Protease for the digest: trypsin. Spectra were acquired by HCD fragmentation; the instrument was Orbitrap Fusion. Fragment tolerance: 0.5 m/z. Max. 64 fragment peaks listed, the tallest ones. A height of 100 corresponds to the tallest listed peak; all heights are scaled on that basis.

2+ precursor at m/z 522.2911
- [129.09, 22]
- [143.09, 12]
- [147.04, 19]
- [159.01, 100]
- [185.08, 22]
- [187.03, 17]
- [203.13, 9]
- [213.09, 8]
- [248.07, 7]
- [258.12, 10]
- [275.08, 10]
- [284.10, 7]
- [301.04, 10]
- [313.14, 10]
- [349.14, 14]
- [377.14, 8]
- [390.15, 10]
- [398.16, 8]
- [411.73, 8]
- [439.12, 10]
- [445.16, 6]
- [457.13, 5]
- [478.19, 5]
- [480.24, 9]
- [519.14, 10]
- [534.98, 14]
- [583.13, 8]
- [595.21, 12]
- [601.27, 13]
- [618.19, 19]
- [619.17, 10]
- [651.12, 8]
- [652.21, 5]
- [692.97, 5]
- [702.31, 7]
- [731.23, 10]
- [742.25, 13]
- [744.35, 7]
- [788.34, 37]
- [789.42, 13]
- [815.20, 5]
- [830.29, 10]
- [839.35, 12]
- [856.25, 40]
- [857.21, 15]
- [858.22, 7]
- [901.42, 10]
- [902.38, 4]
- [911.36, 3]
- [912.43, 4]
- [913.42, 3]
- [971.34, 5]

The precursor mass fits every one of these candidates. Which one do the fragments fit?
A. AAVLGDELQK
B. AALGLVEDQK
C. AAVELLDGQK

Candidate B, AALGLVEDQK. Matched b and y fragment ions: 4 for A, 10 for B and 4 for C.

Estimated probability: 0.99
Fragment ions: y7 at 788.34, y1 at 147.04, y5 at 618.19, y7 13C at 789.42, y5-NH3 at 601.27, b2 at 143.09, b4 at 313.14, y4 at 519.14, y2-NH3 at 258.12, y2 at 275.08, y8 at 901.42, y5 13C at 619.17, y3 at 390.15, y6 at 731.23, a5 at 398.16, y8 13C at 902.38